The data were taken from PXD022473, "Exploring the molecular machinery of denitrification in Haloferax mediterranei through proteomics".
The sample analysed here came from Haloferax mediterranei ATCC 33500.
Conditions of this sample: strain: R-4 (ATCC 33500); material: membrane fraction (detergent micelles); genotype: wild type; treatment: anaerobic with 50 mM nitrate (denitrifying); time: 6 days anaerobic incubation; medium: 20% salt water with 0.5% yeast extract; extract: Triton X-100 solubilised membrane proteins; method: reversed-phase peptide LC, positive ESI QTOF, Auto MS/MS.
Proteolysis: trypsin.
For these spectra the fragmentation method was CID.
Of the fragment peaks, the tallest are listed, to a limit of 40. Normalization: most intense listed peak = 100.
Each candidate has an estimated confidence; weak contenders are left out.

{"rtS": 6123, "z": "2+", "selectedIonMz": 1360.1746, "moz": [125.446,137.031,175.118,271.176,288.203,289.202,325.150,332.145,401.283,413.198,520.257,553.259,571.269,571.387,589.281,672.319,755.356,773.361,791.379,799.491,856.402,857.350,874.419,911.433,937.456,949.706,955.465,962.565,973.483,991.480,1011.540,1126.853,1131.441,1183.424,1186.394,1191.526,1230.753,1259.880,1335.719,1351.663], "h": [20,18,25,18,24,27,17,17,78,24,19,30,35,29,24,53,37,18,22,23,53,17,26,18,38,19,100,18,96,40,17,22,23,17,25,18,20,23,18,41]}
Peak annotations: 175.12 [y1], 271.18 [y2-NH3], 288.20 [y2], 332.15 [b3], 401.28 [y3], 413.20 [b4-H2O], 571.27 [b6-H2O], 571.39 [y5], 589.28 [b6], 672.32 [b7-H2O], 773.36 [b8-H2O], 791.38 [b8], 799.49 [y7], 874.42 [b9-H2O], 962.57 [y8], 973.48 [b10-H2O], 991.48 [b10], 1351.66 [prec-NH3^2+]
Peptide call: TETVSATTTVPNDYNYYIDAVLLR, fairly confident, 90%
PTMs: none
Elemental formula: C121H187N29O42
Precursor error: -1.5 ppm
Cleavages seen: 10 of 23
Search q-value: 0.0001
Source protein: PGF-CTERM sorting domain-containing protein (HFX_2555, I3R7M6)
Location: 230-253
Order taken from the database: T1-T3, V4-A6, T9-V10, P11-Y16, I18-D19, A20-V21